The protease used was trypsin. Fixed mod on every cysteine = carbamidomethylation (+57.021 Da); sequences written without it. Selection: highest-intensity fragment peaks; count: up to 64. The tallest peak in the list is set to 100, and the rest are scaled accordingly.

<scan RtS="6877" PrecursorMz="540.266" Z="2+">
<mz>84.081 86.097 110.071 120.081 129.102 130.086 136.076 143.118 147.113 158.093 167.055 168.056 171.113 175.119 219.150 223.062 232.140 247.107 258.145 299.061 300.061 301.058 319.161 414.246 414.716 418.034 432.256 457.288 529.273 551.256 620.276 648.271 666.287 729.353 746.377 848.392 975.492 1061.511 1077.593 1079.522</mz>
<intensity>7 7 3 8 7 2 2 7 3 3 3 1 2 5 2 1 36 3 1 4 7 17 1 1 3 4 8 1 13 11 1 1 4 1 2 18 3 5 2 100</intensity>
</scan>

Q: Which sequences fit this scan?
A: GISRN(deam)GFDGR [very high]

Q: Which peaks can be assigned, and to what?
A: {"precursor": 1079.52, "y2": 232.14, "b8": 848.39, "b5": 529.27, "y5": 551.26, "imm. F": 120.08, "a2": 143.12, "imm. L/I": 86.10, "y1": 175.12, "y6": 666.29, "y1-NH3": 158.09, "b2": 171.11, "b4": 414.25, "y6-H2O": 648.27, "b3": 258.15}

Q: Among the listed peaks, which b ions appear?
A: b2, b3, b4, b5 and b8.

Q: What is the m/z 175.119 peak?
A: The signal at m/z 175.119 corresponds to y1, namely the last residue (R), charge 1+.

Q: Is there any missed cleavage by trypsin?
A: Missed cleavages: 1; C-terminal to R4.